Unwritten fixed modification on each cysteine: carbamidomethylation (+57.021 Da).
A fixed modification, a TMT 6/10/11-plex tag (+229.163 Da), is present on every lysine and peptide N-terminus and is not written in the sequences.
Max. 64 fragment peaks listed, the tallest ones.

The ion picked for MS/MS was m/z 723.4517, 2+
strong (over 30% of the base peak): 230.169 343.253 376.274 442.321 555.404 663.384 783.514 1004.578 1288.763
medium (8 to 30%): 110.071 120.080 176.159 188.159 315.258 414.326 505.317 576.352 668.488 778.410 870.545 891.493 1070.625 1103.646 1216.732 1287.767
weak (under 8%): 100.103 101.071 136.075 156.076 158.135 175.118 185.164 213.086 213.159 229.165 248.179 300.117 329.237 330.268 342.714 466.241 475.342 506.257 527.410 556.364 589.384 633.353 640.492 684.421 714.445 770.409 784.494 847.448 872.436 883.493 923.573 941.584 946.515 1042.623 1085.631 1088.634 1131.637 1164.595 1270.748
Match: LVLLDSAEK
Estimated confidence: 99%
Modifications: only the fixed ones; Calculated monoisotopic mass: 1444.8907 Da; Precursor error: -1.3 ppm; Share of listed intensity explained: 72%; Bonds covered: 8 of 8; Measured neutral mass: 1444.889 Da; Stretches of unproven order: none
Fragment assignments:
- y1, 376.274
- y2, 505.317
- y3, 576.352
- y4, 663.384
- y5, 778.410
- y6, 891.493
- y7, 1004.578
- y8, 1103.646
- b1, 343.253
- b2, 442.321
- b3, 555.404
- b4, 668.488
- b5, 783.514
- b6, 870.545
- b7, 941.584
- b8, 1070.625
- y8-H2O, 1085.631
- b7-H2O, 923.573
- a1, 315.258
- a2, 414.326
- a3, 527.410
- a4, 640.492
- a8, 1042.623
- prec-H2O++, 714.445
- VL-CO internal, 185.164
- VL internal, 213.159
- whole tag, 230.169

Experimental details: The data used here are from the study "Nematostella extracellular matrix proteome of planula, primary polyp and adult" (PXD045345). The sample derives from Nematostella vectensis. Sample details: material: decellularized mesoglea (extracellular matrix). Protease used: trypsin. The data come from Q Exactive.